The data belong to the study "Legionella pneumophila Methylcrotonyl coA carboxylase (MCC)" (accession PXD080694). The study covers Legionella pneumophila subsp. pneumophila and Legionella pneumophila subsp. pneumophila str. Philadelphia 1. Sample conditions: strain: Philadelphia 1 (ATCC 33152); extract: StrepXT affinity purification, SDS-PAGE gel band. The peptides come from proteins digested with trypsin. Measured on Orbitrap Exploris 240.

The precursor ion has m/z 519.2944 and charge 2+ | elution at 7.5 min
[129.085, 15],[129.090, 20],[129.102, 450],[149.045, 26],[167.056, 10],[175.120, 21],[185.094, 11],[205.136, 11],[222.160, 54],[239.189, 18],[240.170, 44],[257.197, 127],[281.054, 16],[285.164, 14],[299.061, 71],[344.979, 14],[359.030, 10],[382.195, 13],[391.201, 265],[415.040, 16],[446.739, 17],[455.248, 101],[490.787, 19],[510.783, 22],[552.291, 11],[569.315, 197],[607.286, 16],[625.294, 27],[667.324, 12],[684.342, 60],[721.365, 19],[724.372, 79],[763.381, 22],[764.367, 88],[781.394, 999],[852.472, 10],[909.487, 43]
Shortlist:
#1 KKPDSIH(cam)R (very low)
#2 KKPDSLH(cam)R (very low)
Precursor neutral mass: 1036.574 Da
Peaks accounted for (first sequence):
[129.085, 15] = ?,[129.090, 20] = ?,[129.102, 450] = ?,[149.045, 26] = ?,[167.056, 10] = ?,[175.120, 21] = y1,[185.094, 11] = ?,[205.136, 11] = ?,[222.160, 54] = ?,[239.189, 18] = b2-H2O,[240.170, 44] = b2-NH3,[257.197, 127] = b2,[281.054, 16] = ?,[285.164, 14] = y4^2+,[299.061, 71] = ?,[344.979, 14] = ?,[359.030, 10] = ?,[382.195, 13] = y6-H2O^2+,[391.201, 265] = y6^2+,[415.040, 16] = ?,[446.739, 17] = y7-NH3^2+,[455.248, 101] = y7^2+,[490.787, 19] = ?,[510.783, 22] = prec-NH3^2+,[552.291, 11] = y4-NH3,[569.315, 197] = y4,[607.286, 16] = int PDSIH(cam),[625.294, 27] = ?,[667.324, 12] = ?,[684.342, 60] = y5,[721.365, 19] = ?,[724.372, 79] = ?,[763.381, 22] = y6-H2O,[764.367, 88] = y6-NH3,[781.394, 999] = y6,[852.472, 10] = ?,[909.487, 43] = y7